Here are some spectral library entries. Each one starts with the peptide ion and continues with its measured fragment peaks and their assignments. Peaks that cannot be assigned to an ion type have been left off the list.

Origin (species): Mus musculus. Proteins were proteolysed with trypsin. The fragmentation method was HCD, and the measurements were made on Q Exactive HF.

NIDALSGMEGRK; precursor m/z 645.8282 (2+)
129.102	43	y1-H2O
147.113	10	y1
200.139	100	a2
228.134	32	b2
300.156	13	int(IDA)
343.160	20	b3
360.234	10	y3
414.201	8	b4
677.337	13	y6
764.368	40	y7
877.452	10	y8
948.486	13	y9
1063.510	30	y10
Probability correct: 99%

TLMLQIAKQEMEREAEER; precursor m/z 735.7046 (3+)
101.071	17	imm Q
104.053	14	imm M
175.118	39	y1
187.143	100	a2
197.128	7	b2-H2O
214.153	7	int(LQ-CO)
215.138	84	b2
217.136	19	int(LM-CO)
242.149	15	int(LQ)
245.131	10	int(LM)
304.161	35	y2
346.179	20	b3
373.188	7	int(MLQ)
504.238	6	y4
717.829	8	y11++
753.350	27	y12++
809.893	29	y13++
865.404	9	y14-NH3++
873.924	26	y14++
930.464	29	y15++
995.985	20	y16++
Probability correct: 99%